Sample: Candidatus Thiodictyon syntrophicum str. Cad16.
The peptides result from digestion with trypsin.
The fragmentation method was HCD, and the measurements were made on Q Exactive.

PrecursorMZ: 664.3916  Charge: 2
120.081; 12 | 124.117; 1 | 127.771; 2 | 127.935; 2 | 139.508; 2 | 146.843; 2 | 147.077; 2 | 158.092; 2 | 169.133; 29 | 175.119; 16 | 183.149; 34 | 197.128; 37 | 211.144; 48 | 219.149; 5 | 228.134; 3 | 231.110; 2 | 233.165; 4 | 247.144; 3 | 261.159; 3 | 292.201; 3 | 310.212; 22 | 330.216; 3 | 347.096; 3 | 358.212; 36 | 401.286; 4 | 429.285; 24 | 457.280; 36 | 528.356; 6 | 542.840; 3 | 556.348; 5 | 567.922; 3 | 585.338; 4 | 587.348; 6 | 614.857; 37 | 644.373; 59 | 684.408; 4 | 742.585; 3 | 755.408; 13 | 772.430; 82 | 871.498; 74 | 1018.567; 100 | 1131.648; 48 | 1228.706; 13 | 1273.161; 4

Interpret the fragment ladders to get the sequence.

For precursor m/z 664.3916 and charge 2+: neutral mass 1326.769 Da.

Take water plus a proton (19.018) as the start and read the y series from the C-terminus:
y1 175.119: +156.101 = R
y3 401.286: +226.167 = possibly L/I + L/I
y(n) 587.348: +186.062 = a gap consistent with W, or A + D, or E + G
y(n) 644.373: +57.025 = G
y(n) 772.430: +128.057 = Q
y(n) 871.498: +99.068 = V
y(n) 1018.567: +147.069 = F
y(n) 1131.648: +113.081 = L/I
y(n) 1228.706: +97.058 = P
Intact peptide (MH+) less the final y ion: 99.07 = V

From a start of one proton (1.007), the b ions read from the N-terminal end:
b2 197.128: +196.121 = a gap consistent with P + V
b3 310.212: +113.084 = L/I
b4 457.280: +147.068 = F
b5 556.348: +99.068 = V
b6 684.408: +128.060 = Q

The steps fix VPLFVQG[186.062 Da][226.167 Da]R, where a mass stands for residues that they leave open. I and L are not distinguished.

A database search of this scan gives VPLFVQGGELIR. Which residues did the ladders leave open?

The gap of 186.062 is GE, calculated 186.064.
The gap of 226.167 is LI, calculated 226.168.
Calculated mass 1326.766 Da; observed 1326.769 Da.

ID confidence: almost certain
Ion assignments: 120.081 immonium F, 158.092 y1-NH3, 169.133 a2, 175.119 y1, 183.149 int(PL-CO), 197.128 b2, 211.144 int(PL), 219.149 int(FV-CO), 228.134 int(VQ), 233.165 int(LF-CO), 247.144 int(FV), 261.159 int(LF), 292.201 b3-H2O, 310.212 b3, 358.212 int(PLF), 401.286 y3, 429.285 a4, 457.280 b4, 528.356 a5, 556.348 b5, 585.338 int(PLFVQ), 587.348 y5, 614.857 y11^2, 644.373 y6, 684.408 b6, 755.408 y7-NH3, 772.430 y7, 871.498 y8, 1018.567 y9, 1131.648 y10, 1228.706 y11